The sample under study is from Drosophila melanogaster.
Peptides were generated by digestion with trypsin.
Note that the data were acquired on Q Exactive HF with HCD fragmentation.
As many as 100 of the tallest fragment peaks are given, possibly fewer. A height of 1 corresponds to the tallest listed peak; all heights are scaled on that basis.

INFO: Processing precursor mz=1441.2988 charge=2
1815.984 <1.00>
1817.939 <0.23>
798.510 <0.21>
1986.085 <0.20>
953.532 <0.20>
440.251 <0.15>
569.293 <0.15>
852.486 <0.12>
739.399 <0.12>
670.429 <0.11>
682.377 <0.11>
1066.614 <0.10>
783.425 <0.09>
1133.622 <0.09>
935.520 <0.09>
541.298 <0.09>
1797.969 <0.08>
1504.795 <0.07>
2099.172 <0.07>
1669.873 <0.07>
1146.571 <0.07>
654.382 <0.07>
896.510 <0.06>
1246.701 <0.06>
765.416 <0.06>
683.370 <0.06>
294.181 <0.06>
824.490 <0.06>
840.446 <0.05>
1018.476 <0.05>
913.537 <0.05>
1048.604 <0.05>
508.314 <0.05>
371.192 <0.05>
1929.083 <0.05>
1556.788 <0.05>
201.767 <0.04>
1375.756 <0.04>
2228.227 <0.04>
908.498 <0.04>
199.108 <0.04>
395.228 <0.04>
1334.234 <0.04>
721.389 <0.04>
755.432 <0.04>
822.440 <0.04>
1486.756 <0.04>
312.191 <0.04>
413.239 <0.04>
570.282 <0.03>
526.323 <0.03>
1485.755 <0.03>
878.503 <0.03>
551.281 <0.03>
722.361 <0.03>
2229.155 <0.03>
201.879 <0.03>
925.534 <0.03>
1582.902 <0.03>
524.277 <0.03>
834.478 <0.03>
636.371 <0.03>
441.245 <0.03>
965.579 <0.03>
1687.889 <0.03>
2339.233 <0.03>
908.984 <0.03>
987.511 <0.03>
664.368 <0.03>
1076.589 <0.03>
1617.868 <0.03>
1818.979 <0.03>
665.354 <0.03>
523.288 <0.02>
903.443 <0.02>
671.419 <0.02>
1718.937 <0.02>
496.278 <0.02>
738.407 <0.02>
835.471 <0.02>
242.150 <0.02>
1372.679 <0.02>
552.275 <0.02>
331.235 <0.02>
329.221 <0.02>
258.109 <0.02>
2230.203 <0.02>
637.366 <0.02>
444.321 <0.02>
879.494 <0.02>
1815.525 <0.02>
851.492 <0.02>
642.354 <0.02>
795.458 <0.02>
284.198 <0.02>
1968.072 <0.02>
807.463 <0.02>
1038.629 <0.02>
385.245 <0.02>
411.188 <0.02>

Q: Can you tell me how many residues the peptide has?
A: A total of 26 residues.

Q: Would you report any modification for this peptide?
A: The answer is no.

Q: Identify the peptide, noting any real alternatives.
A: ITPTLQELGIPTIEELGYDKPELALK - high

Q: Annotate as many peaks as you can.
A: 199.108 internal TP, 242.150 internal LQ, 258.109 internal QE, 284.198 a3, 294.181 b3-H2O, 312.191 b3, 331.235 y3, 371.192 internal LQE, 385.245 a4, 395.228 b4-H2O, 413.239 b4, 440.251 internal PTLQ, 444.321 y4, 508.314 b5-H2O, 526.323 b5, 569.293 internal PTLQE, 570.282 internal PTIEE, 636.371 b6-H2O, 637.366 b6-NH3, 654.382 b6, 682.377 internal PTLQEL, 755.432 a7, 765.416 b7-H2O, 783.425 b7, 798.510 y7, 878.503 b8-H2O, 879.494 b8-NH3, 896.510 b8, 908.498 y16 2+, 913.537 y8, 925.534 a9, 935.520 b9-H2O, 953.532 b9, 1038.629 a10, 1048.604 b10-H2O, 1066.614 b10, 1076.589 y9, 1133.622 y10, 1246.701 y11, 1334.234 y24 2+, 1375.756 y12, 1504.795 y13, 1617.868 y14, 1718.937 y15, 1797.969 y16-H2O, 1815.984 y16, 1929.083 y17, 1968.072 y18-H2O, 1986.085 y18, 2099.172 y19, 2228.227 y20, 2339.233 y21-NH3

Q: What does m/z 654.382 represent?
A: The peak at m/z 654.382 is the ion b6, which here means the first 6 residues (ITPTLQ), charge 1+.

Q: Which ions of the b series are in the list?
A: b3, b4, b5, b6, b7, b8, b9 and b10.

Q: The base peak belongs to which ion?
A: The ion y16 accounts for m/z 1815.984: the last 16 residues (PTIEELGYDKPELALK), charge 1+.